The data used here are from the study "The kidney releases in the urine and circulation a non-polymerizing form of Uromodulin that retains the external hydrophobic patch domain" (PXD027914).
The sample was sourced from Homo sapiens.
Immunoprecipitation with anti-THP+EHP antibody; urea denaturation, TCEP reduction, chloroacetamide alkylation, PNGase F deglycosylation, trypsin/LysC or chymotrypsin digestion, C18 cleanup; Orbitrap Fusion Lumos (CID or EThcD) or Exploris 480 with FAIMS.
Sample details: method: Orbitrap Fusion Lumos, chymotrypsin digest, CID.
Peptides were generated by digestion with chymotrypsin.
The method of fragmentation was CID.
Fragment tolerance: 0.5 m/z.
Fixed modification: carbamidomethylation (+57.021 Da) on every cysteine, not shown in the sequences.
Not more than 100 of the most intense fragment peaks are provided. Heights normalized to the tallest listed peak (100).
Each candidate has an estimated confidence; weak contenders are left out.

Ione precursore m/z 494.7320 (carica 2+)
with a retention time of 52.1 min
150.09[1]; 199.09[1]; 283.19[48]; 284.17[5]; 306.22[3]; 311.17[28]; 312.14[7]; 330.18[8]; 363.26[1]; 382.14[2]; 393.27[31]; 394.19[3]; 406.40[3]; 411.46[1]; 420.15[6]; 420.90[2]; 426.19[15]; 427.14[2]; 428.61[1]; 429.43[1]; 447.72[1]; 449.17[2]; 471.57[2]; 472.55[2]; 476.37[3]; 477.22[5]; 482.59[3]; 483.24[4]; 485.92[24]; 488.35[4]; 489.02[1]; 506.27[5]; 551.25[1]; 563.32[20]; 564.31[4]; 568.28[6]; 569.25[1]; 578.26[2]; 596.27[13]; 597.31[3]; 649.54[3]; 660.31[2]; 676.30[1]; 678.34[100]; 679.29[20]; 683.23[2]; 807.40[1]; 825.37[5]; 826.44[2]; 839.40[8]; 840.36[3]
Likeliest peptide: YFDGISRM
How sure: 99%
Chemical formula: C44H65N11O13S
Theoretical neutral mass: 987.4484 Da
Share of listed intensity explained: 83%
From protein: Fibulin-1 (FBLN1, P23142)
Organism: Homo sapiens
Neutral mass: 987.449 Da
Cleavage: one end was not made by the enzyme
Stretches of unproven order: none
Explained peaks:
150.09 y(1)
283.19 a(2)
306.22 y(2)
311.17 b(2)
393.27 y(3)
394.19 y(3) M+1
426.19 b(3)
427.14 b(3) M+1
483.24 b(4)
485.92 precursor-H2O++
488.35 y(4)-H2O
506.27 y(4)
563.32 y(5)
564.31 y(5) M+1
568.28 a(5)
596.27 b(5)
597.31 b(5) M+1
678.34 y(6)
679.29 y(6) M+1
825.37 y(7)
826.44 y(7) M+1
839.40 b(7)
840.36 b(7) M+1